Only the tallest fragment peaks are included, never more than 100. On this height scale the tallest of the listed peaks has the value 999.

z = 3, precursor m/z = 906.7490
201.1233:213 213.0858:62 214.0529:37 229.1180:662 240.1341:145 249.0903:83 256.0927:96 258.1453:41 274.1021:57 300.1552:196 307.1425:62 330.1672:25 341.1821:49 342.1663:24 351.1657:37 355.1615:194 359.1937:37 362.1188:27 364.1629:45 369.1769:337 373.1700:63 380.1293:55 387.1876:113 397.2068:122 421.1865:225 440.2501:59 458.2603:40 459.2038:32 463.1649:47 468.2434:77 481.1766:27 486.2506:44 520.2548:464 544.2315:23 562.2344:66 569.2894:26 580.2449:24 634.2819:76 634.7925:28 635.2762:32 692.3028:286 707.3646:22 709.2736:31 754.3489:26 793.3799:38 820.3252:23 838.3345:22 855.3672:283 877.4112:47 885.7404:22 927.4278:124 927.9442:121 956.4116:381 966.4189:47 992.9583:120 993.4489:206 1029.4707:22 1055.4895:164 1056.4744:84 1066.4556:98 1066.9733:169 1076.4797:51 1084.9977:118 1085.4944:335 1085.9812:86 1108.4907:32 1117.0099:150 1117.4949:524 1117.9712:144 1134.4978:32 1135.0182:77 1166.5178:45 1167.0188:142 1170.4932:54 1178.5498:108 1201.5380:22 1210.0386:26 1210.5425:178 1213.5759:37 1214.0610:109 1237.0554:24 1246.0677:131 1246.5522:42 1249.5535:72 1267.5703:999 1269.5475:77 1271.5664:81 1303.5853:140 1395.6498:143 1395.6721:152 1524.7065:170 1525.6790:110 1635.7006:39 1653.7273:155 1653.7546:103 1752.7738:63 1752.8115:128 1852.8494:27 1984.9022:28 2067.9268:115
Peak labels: {"y(2)": 307.14, "y(3)": 364.16, "y(4)": 421.19, "y(5)": 520.25, "y(6)": 635.28, "y(7)": 692.30, "y(8)": 855.37, "y(9)": 956.41, "y(10)": 1055.49, "y(11)": 1170.49, "y(12)": 1267.57, "y(12)(2+)": 634.28, "y(13)": 1395.65, "y(14)": 1524.71, "y(15)": 1653.75, "y(16)": 1752.81, "y(17)(2+)": 927.43, "y(18)": 1984.90, "y(18)(2+)": 992.96, "y(19)(2+)": 1066.46, "y(20)(2+)": 1117.01, "y(21)(2+)": 1166.52, "y(22)(2+)": 1210.04, "b(2)": 229.12, "b(3)": 300.16, "b(4)": 387.19, "b(5)": 486.25, "b(9)": 966.42, "y(8)-17": 838.33, "y(12)-18": 1249.55, "y(14)-17(2+)": 754.35, "y(15)-18": 1635.70, "y(19)-64": 2067.93, "y(20)-64(2+)": 1085.00, "y(20)-17(2+)": 1108.49, "y(22)-17(2+)": 1201.54, "y(23)-17(2+)": 1237.06, "b(4)-18": 369.18, "b(5)-18": 468.24, "b(6)-18": 569.29, "a(2)": 201.12, "a(4)": 359.19, "a(5)": 458.26, "internal PD": 213.09, "internal EK-18": 240.13, "internal TM(ox)": 249.09, "internal DAS-18": 256.09, "internal EK": 258.15, "internal DAS": 274.10, "internal TVE": 330.17, "internal KPD": 341.18, "internal TM(ox)M-18": 362.12, "internal DASV": 373.17, "internal TM(ox)M": 380.13, "internal KPDV": 440.25, "internal TM(ox)MT": 481.18}
What it could be:
1. IDASVTM(ox)MTVEEKPDVTYGDVGGC(cam)K [0.95]
PTMs: oxidation on M7 and carbamidomethylation on C24 | Error: +0.6 ppm | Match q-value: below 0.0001 | Protein match: 26S proteasome regulatory subunit 7 homolog (SMACR_00604, A0A8S8ZNW1) | Organism: Sordaria macrospora | Neutral mass: 2717.225 Da | Residues the ladder does not order: I1-D2, C24-K25

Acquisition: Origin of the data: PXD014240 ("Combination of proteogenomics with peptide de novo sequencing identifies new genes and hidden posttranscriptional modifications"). The sample under study is from Sordaria macrospora. Cleavage enzyme: trypsin.